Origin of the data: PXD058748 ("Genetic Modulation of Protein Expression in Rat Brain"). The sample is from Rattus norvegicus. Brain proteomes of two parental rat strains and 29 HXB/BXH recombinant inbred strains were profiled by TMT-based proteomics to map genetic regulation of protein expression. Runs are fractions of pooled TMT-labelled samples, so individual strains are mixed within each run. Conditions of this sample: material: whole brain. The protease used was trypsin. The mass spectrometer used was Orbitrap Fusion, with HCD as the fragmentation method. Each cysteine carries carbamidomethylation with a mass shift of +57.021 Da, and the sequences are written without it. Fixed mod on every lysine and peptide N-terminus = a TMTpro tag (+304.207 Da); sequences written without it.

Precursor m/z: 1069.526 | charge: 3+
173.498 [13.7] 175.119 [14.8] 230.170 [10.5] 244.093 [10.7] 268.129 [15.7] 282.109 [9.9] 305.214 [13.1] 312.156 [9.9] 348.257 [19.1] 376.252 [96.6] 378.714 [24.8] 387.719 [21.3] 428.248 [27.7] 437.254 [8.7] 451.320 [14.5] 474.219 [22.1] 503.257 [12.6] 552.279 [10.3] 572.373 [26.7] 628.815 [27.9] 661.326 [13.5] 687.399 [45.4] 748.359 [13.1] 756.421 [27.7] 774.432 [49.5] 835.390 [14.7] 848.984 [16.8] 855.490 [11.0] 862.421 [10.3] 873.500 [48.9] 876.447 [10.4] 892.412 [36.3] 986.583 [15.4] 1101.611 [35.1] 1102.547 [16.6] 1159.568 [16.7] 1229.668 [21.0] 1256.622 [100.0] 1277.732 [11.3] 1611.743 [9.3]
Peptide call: APVDSVLDQPSTSM[Oxidation]SDPGPLGSSGTGPSSR
Posterior probability: 90%
Mods: oxidation on M14; Calculated mass: 3205.5370 Da; Share of listed intensity explained: 75%; Cleavages seen: 17 of 29; Organism: Rattus norvegicus
Peak assignments:
175.119,y1
503.257,y5
661.326,y7
748.359,y8
835.390,y9
892.412,y10
1102.547,y12
1159.568,y13
1256.622,y14
628.815,y14^2
376.252,b1
572.373,b3
687.399,b4
774.432,b5
873.500,b6
986.583,b7
1101.611,b8
1229.668,b9
756.421,b5-H2O
855.490,b6-H2O
348.257,a1
244.093,int. DQ
312.156,int. PVD
305.214,tag ion